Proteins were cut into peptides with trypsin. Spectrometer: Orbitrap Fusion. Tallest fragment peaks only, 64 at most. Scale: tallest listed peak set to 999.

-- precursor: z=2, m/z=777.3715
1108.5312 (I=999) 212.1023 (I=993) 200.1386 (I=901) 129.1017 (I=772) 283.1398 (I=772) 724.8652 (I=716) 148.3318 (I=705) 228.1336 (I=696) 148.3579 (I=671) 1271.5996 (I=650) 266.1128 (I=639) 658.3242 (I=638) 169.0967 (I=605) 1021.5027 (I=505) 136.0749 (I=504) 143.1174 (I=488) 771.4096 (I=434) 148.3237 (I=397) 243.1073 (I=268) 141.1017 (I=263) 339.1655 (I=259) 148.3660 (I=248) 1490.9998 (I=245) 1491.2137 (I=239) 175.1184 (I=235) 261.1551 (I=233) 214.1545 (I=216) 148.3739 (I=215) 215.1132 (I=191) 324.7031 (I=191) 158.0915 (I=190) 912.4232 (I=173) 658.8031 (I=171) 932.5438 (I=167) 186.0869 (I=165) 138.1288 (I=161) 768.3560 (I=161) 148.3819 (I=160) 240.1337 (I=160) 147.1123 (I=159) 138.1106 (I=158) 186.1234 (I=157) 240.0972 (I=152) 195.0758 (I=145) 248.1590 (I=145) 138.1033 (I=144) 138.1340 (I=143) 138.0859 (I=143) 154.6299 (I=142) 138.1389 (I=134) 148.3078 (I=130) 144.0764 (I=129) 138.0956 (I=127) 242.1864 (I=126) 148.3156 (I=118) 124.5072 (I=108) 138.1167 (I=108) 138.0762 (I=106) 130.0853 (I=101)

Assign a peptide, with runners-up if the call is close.
NPAYSSYINSPNAR
P(correct): 99%
Could also be: none

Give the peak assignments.
immonium Y: 136.0749
y(1)-NH3: 158.0915
y(1): 175.1184
b(2)-NH3: 195.0758
b(2): 212.1023
b(3)-NH3: 266.1128
b(3): 283.1398
y(6): 658.3242
prec-H2O++: 768.3560
y(7): 771.4096
y(9): 1021.5027
y(10): 1108.5312
y(11): 1271.5996

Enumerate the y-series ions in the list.
y1, y6, y7, y9, y10 and y11.

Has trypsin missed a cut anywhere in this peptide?
Zero.